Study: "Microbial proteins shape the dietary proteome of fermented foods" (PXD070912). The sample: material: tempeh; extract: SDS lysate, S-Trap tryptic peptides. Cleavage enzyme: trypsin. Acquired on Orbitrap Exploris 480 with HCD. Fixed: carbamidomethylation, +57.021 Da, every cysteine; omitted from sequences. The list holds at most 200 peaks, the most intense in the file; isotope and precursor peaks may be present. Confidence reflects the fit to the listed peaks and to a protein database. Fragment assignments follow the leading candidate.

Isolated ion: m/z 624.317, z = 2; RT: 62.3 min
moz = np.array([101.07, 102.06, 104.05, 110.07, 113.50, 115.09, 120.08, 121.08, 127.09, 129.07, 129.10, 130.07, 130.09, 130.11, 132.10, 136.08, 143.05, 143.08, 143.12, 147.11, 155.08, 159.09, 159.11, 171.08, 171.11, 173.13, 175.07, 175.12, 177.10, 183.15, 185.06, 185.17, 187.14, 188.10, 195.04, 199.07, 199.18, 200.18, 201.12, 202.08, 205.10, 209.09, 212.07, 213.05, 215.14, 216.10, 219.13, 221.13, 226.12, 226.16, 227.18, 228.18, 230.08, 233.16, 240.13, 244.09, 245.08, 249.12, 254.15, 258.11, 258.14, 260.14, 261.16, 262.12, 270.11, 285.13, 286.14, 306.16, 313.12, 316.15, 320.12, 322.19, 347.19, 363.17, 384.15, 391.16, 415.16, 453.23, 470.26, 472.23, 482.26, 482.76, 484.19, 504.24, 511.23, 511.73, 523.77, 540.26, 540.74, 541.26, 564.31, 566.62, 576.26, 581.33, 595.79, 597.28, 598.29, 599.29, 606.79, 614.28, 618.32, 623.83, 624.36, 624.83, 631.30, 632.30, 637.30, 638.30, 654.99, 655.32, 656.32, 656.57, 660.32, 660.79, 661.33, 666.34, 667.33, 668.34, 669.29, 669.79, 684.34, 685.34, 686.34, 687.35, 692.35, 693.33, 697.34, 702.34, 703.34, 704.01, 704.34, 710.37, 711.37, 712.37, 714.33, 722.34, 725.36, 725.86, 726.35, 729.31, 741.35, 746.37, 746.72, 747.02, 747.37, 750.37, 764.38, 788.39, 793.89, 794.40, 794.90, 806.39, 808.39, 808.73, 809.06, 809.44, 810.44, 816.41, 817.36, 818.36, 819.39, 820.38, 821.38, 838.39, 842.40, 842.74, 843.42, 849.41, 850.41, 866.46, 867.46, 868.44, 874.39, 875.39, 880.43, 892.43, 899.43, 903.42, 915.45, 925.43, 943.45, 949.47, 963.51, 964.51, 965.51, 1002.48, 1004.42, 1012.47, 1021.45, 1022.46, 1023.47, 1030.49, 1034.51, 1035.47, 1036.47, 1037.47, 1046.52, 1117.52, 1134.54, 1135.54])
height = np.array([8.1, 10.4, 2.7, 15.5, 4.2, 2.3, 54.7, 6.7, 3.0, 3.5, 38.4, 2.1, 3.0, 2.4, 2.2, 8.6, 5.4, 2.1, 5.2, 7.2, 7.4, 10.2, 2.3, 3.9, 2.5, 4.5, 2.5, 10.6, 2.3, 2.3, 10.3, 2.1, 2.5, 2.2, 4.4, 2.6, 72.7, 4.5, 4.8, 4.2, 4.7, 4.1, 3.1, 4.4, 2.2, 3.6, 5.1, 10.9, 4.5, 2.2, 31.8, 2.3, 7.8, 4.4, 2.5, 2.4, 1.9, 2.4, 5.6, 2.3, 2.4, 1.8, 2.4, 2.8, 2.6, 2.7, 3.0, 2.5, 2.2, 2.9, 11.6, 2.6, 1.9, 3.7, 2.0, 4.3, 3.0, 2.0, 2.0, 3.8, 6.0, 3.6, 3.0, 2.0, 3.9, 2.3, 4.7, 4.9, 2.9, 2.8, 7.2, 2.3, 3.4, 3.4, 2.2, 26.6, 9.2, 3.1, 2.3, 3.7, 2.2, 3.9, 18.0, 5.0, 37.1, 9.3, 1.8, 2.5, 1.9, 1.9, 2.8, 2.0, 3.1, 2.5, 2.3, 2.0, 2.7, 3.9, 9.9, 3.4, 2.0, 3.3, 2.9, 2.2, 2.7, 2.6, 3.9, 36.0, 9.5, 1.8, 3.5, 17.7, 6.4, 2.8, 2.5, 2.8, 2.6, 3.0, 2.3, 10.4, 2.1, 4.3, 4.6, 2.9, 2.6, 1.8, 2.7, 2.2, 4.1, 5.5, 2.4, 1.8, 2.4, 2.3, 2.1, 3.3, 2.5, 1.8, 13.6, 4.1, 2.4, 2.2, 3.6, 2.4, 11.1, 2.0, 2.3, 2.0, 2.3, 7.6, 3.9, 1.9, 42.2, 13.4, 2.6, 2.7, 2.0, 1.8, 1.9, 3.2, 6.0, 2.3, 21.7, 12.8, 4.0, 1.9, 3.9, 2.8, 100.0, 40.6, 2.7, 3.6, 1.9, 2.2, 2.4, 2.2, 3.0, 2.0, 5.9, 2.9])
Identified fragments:
104.05  immonium M
120.08  immonium F
121.08  immonium F iso1
175.12  y1
177.10  int FG-CO
199.18  a2
200.18  a2 iso1
205.10  int FG
227.18  b2
228.18  b2 iso1
233.16  int IF-CO
244.09  int GDA
261.16  int IF
306.16  y2
316.15  y5++
320.12  int FGD
391.16  int FGDA
511.23  y9++
511.73  y9++ iso1
631.30  y5
632.30  y5 iso1
702.34  y6
703.34  y6 iso1
704.34  y6 iso2
817.36  y7
818.36  y7 iso1
874.39  y8
875.39  y8 iso1
1004.42  y9-NH3
1021.45  y9
1022.46  y9 iso1
1023.47  y9 iso2
1117.52  y10-NH3
1134.54  y10
1135.54  y10 iso1
Proposed sequence: IIFGDAPNNMR 0.99
Modifications: none; Calculated mass: 1246.6128 Da; Matched intensity: 44%; Backbone bonds with an ion: 8 of 10; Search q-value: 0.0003; Observed mass: 1246.619 Da; Specificity: one end was not made by the enzyme; Order not fixed by the main ion series: P7-N9